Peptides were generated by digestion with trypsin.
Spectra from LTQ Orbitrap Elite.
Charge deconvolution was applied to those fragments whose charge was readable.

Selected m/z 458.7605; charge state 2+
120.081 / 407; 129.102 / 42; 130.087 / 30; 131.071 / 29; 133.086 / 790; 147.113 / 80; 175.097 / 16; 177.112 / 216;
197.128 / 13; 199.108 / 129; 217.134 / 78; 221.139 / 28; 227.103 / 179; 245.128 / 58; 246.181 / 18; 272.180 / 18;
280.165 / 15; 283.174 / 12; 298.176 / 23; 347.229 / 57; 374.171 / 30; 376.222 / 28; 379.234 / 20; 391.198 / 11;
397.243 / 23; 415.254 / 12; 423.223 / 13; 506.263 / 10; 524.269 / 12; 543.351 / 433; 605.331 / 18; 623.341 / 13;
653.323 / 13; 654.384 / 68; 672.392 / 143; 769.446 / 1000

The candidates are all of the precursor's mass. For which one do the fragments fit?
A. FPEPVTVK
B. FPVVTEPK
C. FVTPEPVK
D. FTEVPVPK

Answer: A
Matched ions (b and y): 9 for A, 4 for B, 3 for C and 2 for D.

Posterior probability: 0.99
Peak annotations:
769.446 → y7
543.351 → y5
120.081 → imm F
227.103 → internal PE
672.392 → y6
199.108 → internal PE-CO
147.113 → y1
217.134 → a2
654.384 → y6-H2O
245.128 → b2
347.229 → y3
129.102 → y1-H2O
374.171 → b3
130.087 → y1-NH3
376.222 → y7-H2O++
298.176 → internal PVT
397.243 → internal PVTV
246.181 → y2
272.180 → y5++
280.165 → internal PVT-H2O
197.128 → internal PV
423.223 → internal PEPV
623.341 → internal PEPVTV
653.323 → b6-H2O
524.269 → internal PEPVT